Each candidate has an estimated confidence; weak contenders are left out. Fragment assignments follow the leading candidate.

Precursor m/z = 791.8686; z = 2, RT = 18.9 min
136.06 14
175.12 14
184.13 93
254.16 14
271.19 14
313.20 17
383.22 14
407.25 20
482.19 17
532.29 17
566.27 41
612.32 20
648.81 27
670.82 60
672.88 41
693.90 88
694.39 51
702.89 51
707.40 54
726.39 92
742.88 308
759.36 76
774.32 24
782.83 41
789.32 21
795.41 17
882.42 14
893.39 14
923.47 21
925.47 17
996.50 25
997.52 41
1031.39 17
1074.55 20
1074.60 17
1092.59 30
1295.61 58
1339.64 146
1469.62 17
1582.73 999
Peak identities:
- y1, 175.12
- y4, 532.29
- y6, 726.39
- y7, 893.39
- b2, 313.20
- y5-NH3, 612.32
- y7-H3PO4, 795.41
- b6-H3PO4, 759.36
- precursor-H3PO4^2+, 742.88
- precursor, 1582.73
Possible identities: {"RRPS(+79.97)LS(+79.97)PPPPYR": "90%"}
Formula: C64H105N21O22P2; Theoretical neutral mass: 1581.7218 Da; Intensity explained: 59%; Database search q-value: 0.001; Neutral mass: 1581.723 Da; Order taken from the database: P3-L5, P9-Y11

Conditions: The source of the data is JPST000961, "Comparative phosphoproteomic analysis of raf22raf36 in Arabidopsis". The sample under study is from Arabidopsis thaliana. Enzymatic digestion was performed using trypsin. The instrument was TripleTOF 5600.